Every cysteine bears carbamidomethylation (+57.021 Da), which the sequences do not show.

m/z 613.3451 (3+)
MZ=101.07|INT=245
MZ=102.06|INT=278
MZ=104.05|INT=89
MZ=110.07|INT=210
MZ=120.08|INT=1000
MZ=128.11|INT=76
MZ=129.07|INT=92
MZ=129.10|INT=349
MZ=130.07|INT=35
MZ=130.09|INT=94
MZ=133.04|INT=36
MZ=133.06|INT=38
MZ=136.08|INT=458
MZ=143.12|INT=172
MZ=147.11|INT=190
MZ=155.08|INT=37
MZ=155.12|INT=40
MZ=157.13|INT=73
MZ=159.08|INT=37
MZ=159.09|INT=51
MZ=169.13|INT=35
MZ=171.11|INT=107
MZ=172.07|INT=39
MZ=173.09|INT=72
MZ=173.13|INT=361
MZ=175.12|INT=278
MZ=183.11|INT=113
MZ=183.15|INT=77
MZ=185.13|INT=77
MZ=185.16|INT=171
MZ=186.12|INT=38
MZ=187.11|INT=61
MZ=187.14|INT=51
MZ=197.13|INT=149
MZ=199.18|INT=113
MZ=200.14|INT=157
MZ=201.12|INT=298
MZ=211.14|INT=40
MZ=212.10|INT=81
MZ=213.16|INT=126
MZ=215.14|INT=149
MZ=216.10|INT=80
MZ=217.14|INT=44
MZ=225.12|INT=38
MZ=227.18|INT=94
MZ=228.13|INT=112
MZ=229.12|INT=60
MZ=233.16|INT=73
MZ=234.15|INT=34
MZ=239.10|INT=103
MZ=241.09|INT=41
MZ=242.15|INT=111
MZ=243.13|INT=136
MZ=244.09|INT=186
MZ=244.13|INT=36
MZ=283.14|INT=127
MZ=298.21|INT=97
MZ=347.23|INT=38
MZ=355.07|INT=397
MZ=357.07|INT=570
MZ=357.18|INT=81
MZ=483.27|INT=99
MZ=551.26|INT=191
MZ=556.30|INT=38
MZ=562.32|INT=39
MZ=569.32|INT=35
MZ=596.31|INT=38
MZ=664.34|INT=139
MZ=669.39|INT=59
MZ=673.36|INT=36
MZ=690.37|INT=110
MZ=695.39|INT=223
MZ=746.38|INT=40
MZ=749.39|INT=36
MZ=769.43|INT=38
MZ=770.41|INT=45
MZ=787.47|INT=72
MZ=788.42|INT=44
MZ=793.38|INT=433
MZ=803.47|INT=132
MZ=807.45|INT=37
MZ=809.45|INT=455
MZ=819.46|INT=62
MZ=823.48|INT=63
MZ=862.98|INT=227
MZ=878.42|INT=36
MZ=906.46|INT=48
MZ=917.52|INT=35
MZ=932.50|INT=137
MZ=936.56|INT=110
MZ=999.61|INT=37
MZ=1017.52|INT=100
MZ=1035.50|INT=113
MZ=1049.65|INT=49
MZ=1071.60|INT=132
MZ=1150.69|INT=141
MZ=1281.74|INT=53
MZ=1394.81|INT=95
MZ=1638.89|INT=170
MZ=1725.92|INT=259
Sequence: ISENLMTIIKPYFLR (confidence 99%)
Monoisotopic mass: 1837.0172 Da
Mass error: -2.0 ppm
Share of listed intensity explained: 31%
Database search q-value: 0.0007
Precursor neutral mass: 1837.013 Da
Stretches of unproven order: E3-N4, P11-L14
Annotated peaks: immonium E = 102.06; immonium M = 104.05; immonium F = 120.08; immonium Y = 136.08; a2 = 173.13; y1 = 175.12; b2-H2O = 183.11; b2 = 201.12; internal-ENL = 357.18; y5 = 695.39; y13++ = 819.46; y6 = 823.48; y14++ = 862.98; y7 = 936.56; y8 = 1049.65; y9 = 1150.69; y10 = 1281.74; y11 = 1394.81

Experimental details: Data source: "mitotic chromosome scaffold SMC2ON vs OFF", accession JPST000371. The sample was prepared from Gallus gallus. Experimental condition: material: mitotic chromosome scaffold; silac mix: SMC2 on versus SMC2 off. The proteins were cleaved with trypsin. Instrument of acquisition: LTQ Orbitrap Velos.